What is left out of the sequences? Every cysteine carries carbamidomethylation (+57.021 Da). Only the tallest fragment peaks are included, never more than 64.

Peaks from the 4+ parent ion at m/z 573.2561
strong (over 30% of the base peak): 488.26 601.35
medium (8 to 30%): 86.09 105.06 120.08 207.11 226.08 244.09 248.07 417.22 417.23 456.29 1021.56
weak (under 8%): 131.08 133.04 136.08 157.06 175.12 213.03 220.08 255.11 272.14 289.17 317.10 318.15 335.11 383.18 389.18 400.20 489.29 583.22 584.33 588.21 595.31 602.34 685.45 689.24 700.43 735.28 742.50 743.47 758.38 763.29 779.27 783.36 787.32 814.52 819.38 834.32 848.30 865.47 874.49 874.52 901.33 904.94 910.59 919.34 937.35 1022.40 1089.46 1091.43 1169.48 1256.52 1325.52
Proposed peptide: SCSFTAACCSHFSSVLAQNR
Posterior probability: 99%
PTMs: only the fixed ones; Intensity explained: 55%; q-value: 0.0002; Protein match: Ribonuclease inhibitor (RNH1, P13489); Species: Homo sapiens; Neutral mass: 2288.995 Da; Stretches of unproven order: S1-C2, F4-T5, C8-H11
Assignments: 86.09 -> Imm-L/I; 120.08 -> Imm-F; 175.12 -> y1; 220.08 -> a2; 248.07 -> b2; 272.14 -> y2-NH3; 289.17 -> y2; 317.10 -> b3-H2O; 335.11 -> b3; 400.20 -> y3-NH3; 417.22 -> y3; 488.26 -> y4; 583.22 -> b5; 584.33 -> y5-NH3; 601.35 -> y5; 700.43 -> y6; 783.36 -> y13²⁺; 874.49 -> y8; 1021.56 -> y9

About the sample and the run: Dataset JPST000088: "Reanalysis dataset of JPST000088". The sample was obtained from Homo sapiens. Human dermal fibroblast proteome digested, analysed without prefractionation on a two-meter-long monolithic silica C18 capillary column coupled to a TripleTOF 5600; searched with ProteinPilot, X!Tandem and Comet at 1% FDR. Proteolysis: trypsin. The data come from TripleTOF 5600.